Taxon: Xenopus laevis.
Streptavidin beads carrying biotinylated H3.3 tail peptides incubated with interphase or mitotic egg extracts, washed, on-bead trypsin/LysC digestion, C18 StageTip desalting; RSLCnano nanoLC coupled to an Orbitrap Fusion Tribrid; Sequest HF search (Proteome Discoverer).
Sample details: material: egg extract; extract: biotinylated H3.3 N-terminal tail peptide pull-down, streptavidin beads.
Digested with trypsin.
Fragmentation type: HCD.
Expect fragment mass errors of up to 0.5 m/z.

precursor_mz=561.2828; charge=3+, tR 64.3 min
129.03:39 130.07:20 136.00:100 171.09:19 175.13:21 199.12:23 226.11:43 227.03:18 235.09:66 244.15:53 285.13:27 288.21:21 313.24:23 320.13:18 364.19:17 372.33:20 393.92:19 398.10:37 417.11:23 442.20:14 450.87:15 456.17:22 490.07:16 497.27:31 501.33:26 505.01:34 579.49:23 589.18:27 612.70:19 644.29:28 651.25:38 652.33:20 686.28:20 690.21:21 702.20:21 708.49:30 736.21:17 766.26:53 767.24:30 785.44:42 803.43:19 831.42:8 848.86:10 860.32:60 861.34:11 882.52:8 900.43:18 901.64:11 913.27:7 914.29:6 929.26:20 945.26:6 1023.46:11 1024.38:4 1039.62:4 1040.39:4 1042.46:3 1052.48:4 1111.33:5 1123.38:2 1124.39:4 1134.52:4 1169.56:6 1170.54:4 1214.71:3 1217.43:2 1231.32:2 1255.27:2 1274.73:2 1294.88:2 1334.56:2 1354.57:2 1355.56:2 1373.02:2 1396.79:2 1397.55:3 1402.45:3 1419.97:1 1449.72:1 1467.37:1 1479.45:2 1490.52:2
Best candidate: FHLVQQYDSFELR (0.99)
Theoretical neutral mass: 1680.8260 Da
Bond coverage: 10 of 12
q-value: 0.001
Measured neutral mass: 1680.827 Da
Order not fixed by the main ion series: F1-H2, S9-F10
Ions assigned: [(136.00, "imm. Y"), (175.13, "y1"), (285.13, "b2"), (288.21, "y2"), (313.24, "b5^2"), (398.10, "b3"), (417.11, "y3"), (456.17, "y7-18^2"), (497.27, "b4"), (651.25, "y5"), (652.33, "y5 13C"), (766.26, "y6"), (767.24, "y6 13C"), (929.26, "y7"), (1040.39, "y8-17"), (1397.55, "y11"), (1490.52, "b12-17")]